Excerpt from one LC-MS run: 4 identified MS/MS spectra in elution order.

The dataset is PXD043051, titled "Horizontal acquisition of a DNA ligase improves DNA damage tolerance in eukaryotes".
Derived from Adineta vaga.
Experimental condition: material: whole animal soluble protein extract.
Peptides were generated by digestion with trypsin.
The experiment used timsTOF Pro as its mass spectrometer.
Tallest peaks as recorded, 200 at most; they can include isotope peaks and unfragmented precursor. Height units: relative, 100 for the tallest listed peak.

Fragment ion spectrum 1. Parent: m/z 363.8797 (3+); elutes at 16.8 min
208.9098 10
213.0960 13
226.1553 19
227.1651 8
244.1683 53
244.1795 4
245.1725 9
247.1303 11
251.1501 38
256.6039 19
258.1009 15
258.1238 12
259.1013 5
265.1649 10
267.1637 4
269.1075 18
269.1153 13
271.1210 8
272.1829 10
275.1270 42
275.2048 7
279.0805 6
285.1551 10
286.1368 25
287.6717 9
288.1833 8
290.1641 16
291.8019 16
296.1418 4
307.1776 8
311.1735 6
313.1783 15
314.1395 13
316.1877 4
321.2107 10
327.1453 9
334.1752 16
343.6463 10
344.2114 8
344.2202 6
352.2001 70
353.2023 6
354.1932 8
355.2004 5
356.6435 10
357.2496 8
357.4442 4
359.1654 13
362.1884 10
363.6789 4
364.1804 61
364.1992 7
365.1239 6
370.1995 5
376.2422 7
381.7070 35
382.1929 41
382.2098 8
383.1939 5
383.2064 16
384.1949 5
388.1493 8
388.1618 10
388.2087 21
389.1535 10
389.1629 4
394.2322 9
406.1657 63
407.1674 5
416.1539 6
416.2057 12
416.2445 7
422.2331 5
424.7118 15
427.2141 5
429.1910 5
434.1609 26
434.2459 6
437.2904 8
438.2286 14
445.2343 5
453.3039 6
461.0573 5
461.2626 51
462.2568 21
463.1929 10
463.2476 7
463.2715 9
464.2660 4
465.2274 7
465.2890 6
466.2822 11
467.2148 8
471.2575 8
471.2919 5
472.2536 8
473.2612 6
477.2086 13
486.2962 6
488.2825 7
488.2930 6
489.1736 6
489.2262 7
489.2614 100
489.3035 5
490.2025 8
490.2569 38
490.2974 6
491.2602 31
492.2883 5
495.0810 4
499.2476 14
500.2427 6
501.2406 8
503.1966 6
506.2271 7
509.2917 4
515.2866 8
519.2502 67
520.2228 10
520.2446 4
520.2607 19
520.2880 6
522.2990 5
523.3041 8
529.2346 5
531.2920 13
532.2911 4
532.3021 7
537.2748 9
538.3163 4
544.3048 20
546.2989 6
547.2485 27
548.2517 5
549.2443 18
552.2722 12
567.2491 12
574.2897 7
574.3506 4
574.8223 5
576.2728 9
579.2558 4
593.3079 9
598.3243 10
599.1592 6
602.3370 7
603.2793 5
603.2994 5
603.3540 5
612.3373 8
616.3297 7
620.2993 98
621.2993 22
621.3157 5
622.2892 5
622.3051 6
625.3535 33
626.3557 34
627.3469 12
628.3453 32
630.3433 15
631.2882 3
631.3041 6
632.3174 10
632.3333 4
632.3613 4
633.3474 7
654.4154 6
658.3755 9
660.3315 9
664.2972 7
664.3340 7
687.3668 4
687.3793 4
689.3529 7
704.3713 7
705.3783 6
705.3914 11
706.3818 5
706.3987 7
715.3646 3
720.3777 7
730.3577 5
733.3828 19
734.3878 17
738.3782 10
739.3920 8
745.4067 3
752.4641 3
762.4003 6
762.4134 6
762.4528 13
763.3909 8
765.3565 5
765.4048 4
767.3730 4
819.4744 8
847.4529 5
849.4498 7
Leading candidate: ITIHHMIPK
How sure: fairly confident
Peaks accounted for:
226.1553: y2-H2O
244.1683: y2
245.1725: y2 isotope
313.1783: y5 2+
357.2496: y3
381.7070: y6 2+
382.2098: y6 2+ isotope
437.2904: a4
465.2890: b4
471.2575: y4-NH3
488.2930: y4
574.3506: a5
602.3370: b5
625.3535: y5
705.3914: a6
706.3987: a6 isotope
715.3646: b6-H2O
733.3828: b6
734.3878: b6 isotope
762.4134: y6

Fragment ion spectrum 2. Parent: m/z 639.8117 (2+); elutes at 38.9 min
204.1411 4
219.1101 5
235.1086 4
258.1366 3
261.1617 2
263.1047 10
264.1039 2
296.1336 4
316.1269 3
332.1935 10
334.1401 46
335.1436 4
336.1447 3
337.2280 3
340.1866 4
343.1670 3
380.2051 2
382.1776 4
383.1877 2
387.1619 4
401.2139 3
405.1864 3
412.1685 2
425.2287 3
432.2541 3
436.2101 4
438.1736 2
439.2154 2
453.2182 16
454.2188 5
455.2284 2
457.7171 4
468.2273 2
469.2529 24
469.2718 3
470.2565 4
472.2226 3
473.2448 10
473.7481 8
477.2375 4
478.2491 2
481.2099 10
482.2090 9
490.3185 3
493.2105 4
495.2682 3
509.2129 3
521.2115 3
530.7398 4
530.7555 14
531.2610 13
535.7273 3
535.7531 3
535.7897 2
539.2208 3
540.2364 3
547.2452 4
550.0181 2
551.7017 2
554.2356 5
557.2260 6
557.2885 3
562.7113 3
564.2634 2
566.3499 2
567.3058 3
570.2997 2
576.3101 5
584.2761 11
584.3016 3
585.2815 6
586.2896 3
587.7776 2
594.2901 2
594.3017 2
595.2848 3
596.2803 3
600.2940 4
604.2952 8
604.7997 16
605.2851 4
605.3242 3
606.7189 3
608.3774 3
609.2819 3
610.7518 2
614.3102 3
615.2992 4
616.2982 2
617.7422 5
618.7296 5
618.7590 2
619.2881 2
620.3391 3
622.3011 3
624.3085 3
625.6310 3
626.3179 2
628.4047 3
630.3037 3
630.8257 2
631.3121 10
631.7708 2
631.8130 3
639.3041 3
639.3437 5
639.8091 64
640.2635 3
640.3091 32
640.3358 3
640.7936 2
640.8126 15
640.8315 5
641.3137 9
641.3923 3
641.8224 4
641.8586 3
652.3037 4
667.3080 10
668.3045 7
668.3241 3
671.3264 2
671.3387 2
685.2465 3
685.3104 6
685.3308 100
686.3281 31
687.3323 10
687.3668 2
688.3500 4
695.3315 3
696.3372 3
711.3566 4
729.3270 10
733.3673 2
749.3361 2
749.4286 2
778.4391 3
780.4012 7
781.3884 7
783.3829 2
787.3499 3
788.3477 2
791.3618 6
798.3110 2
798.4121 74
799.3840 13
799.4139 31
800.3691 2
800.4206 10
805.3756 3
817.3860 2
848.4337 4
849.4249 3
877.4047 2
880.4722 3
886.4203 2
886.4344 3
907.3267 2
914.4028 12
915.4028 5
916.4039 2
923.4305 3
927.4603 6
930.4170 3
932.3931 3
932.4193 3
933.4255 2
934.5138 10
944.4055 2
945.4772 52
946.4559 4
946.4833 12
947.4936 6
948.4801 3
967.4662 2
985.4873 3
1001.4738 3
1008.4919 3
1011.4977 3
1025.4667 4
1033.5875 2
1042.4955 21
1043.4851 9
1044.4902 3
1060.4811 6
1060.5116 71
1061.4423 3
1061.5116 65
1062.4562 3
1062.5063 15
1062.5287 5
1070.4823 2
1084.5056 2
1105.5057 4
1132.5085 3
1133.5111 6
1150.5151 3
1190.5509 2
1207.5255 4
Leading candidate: AFDFITDHGQK
How sure: confident
Peaks accounted for:
219.1101: b2
235.1086: FD-CO internal
261.1617: FI internal
263.1047: FD internal
316.1269: b3-H2O
332.1935: y3
334.1401: b3
335.1436: b3 isotope
343.1670: y6 2+
438.1736: DHGQ internal
469.2529: y4
470.2565: y4 isotope
473.2448: y8 2+
473.7481: y8 2+ isotope
477.2375: DFIT internal
481.2099: b4
530.7555: y9 2+
531.2610: y9 2+ isotope
584.2761: y5
585.2815: y5 isotope
586.2896: y5 2nd isotope
594.2901: b5
595.2848: y10-H2O 2+
604.2952: y10 2+
639.8091: parent 2+
640.3091: parent 2+ isotope
640.8126: parent 2+ 2nd isotope
641.3137: parent 2+ 3rd isotope
667.3080: y6-H2O
685.3308: y6
686.3281: y6 isotope
687.3323: y6 2nd isotope
695.3315: b6
780.4012: y7-H2O
781.3884: y7-NH3
798.4121: y7
799.4139: y7 isotope
800.4206: y7 2nd isotope
927.4603: y8-H2O
945.4772: y8
946.4833: y8 isotope
947.4936: y8 2nd isotope
1042.4955: y9-H2O
1043.4851: y9-NH3
1044.4902: y9-NH3 isotope
1060.5116: y9
1061.5116: y9 isotope
1062.5063: y9 2nd isotope
1132.5085: b10
1190.5509: y10-NH3

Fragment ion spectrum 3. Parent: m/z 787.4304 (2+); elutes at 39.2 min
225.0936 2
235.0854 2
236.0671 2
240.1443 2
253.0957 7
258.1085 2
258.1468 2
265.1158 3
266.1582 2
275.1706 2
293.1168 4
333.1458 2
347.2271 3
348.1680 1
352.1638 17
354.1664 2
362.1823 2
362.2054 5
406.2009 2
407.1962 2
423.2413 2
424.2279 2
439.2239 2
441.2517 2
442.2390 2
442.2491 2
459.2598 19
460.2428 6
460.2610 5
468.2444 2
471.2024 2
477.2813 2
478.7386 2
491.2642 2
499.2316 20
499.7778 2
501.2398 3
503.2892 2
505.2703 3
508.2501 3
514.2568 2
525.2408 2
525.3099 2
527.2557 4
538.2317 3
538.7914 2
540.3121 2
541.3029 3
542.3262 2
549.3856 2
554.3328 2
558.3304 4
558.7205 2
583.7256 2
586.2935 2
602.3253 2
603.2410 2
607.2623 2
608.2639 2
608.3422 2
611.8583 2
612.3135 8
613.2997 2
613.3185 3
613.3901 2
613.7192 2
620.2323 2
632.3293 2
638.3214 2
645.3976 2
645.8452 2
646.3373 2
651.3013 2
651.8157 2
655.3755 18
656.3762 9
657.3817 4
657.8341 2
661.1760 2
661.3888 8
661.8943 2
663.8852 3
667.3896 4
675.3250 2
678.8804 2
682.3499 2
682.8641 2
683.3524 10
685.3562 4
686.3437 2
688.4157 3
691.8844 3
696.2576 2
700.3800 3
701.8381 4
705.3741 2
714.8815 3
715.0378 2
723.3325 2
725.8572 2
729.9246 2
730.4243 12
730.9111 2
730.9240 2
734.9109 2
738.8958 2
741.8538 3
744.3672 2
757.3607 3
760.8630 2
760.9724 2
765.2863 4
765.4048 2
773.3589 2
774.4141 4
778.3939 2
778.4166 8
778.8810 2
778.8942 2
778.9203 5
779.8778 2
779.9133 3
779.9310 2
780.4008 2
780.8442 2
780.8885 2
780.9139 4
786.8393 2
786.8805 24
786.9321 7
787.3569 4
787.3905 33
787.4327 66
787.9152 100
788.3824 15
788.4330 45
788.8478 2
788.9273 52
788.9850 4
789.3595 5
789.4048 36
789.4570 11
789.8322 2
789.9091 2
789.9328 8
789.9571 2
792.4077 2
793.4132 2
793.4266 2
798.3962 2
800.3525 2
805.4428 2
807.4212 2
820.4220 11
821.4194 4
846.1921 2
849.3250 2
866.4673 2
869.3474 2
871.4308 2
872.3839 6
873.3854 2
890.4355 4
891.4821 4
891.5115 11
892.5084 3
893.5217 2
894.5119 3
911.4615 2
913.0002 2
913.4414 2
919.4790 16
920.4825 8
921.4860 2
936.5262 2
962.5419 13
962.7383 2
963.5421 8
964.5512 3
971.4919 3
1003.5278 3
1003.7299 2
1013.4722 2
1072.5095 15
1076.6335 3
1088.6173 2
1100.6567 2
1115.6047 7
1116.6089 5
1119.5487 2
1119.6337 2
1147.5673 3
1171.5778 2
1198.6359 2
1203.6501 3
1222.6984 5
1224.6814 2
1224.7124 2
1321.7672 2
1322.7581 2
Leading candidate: DHVFIAHVPVPSQK
How sure: confident
Peaks accounted for:
235.0854: b2-H2O
253.0957: b2
258.1468: y2-NH3
275.1706: y2
352.1638: b3
362.2054: y3
441.2517: y4-H2O
442.2390: y4-NH3
459.2598: y4
460.2428: b8 2+
460.2610: y4 isotope
499.2316: b4
540.3121: y5-H2O
541.3029: y5-NH3
558.3304: y5
611.8583: y11 2+
612.3135: b5
613.3185: b5 isotope
655.3755: y6
656.3762: y6 isotope
657.3817: y6 2nd isotope
661.3888: y12 2+
661.8943: y12 2+ isotope
683.3524: b6
705.3741: b13-H2O 2+
729.9246: y13 2+
778.4166: parent-H2O 2+
778.9203: parent-H2O 2+ isotope
787.4327: parent 2+
820.4220: b7
821.4194: b7 isotope
891.4821: a8
891.5115: y8
892.5084: y8 isotope
919.4790: b8
920.4825: b8 isotope
921.4860: b8 2nd isotope
962.5419: y9
963.5421: y9 isotope
964.5512: y9 2nd isotope
1115.6047: b10
1116.6089: b10 isotope
1222.6984: y11
1321.7672: y12

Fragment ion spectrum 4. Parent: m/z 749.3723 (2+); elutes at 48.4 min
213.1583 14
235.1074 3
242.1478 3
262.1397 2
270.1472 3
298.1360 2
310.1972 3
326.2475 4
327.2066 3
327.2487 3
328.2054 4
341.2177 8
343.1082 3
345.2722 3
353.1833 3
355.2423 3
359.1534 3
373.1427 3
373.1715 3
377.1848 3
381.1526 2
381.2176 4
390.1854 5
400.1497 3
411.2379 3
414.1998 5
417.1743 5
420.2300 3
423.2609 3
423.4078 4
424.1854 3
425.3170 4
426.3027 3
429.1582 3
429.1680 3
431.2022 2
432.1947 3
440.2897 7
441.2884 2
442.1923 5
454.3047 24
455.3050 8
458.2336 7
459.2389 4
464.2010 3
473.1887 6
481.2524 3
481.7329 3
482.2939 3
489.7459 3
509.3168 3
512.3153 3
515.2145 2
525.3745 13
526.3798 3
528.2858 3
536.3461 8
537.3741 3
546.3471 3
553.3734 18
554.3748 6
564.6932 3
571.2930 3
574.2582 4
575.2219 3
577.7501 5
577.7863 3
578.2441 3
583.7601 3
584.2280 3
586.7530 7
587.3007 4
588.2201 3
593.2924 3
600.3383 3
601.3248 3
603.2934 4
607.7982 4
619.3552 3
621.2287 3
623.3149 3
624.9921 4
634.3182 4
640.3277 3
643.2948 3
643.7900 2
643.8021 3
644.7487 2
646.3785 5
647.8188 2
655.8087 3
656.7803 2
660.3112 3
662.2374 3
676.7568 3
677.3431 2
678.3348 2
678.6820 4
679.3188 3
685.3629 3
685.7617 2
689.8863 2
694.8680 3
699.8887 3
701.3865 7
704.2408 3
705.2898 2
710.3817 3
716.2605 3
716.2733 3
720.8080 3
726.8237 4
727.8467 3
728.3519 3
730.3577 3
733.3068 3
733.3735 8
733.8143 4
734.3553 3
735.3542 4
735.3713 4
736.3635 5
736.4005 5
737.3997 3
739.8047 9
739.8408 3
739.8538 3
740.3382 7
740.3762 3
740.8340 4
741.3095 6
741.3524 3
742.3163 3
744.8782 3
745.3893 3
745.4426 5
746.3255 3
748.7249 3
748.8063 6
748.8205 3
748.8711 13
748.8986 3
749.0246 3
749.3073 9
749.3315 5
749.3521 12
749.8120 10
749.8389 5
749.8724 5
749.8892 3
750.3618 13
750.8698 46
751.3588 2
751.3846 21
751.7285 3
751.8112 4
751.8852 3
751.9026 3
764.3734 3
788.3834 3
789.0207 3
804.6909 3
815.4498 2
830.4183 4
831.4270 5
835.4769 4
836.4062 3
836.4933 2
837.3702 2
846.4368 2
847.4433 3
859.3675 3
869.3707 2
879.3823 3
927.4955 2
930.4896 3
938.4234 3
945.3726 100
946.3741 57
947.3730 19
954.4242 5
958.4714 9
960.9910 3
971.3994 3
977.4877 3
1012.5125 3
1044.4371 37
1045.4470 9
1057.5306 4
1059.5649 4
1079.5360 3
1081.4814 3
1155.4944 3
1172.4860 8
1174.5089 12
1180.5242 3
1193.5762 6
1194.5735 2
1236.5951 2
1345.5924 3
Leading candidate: VIIQVPDC(cam)DGPER
How sure: confident
Peaks accounted for:
213.1583: b2
242.1478: IQ internal
326.2475: b3
341.2177: IQV internal
454.3047: b4
455.3050: b4 isotope
458.2336: y4
459.2389: y4 isotope
473.1887: y8 2+
525.3745: a5
526.3798: a5 isotope
536.3461: b5-NH3
553.3734: b5
554.3748: b5 isotope
577.7501: y10-H2O 2+
578.2441: y10-NH3 2+
586.7530: y10 2+
643.2948: y11 2+
643.8021: y11 2+ isotope
716.2733: y6-NH3
733.3068: y6
740.3762: parent-H2O 2+
945.3726: y8
946.3741: y8 isotope
947.3730: y8 2nd isotope
1044.4371: y9
1045.4470: y9 isotope
1079.5360: b10-H2O
1155.4944: y10-NH3
1172.4860: y10